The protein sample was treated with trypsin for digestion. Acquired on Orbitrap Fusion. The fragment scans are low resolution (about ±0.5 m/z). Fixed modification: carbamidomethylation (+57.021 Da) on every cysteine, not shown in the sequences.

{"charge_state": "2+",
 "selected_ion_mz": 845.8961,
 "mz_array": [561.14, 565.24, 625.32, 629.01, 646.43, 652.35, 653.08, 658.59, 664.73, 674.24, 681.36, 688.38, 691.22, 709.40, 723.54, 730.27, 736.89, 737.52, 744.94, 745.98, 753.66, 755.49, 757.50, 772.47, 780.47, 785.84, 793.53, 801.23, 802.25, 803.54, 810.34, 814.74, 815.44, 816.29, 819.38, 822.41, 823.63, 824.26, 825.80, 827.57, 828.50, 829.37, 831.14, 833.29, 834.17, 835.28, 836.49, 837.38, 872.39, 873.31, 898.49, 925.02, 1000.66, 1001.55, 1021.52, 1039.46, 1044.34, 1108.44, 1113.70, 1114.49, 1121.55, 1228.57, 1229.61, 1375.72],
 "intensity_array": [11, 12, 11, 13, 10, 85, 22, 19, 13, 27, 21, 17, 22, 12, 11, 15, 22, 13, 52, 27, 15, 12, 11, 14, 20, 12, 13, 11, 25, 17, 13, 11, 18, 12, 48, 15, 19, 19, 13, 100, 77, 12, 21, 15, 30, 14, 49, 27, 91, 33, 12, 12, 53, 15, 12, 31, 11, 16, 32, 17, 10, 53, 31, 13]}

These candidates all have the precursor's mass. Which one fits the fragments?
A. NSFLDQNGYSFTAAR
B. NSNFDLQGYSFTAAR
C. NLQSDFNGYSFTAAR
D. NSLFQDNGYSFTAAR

Option B: NSNFDLQGYSFTAAR. Totals of matched b and y ions: 9 for A, 13 for B, 6 for C and 9 for D.

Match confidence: almost certain
What each peak is: 872.39 is y8, 652.35 is y6, 1000.66 is y9, 1228.57 is y11, 819.38 is b7, 873.31 is y8 iso1, 1113.70 is y10, 1229.61 is y11 iso1, 1039.46 is b9, 674.24 is b6-NH3, 691.22 is b6, 815.44 is y7, 688.38 is y12^2, 1108.44 is b10-H2O, 1001.55 is y9 iso1, 1375.72 is y12, 565.24 is y5, 1021.52 is b9-H2O, 561.14 is b5-NH3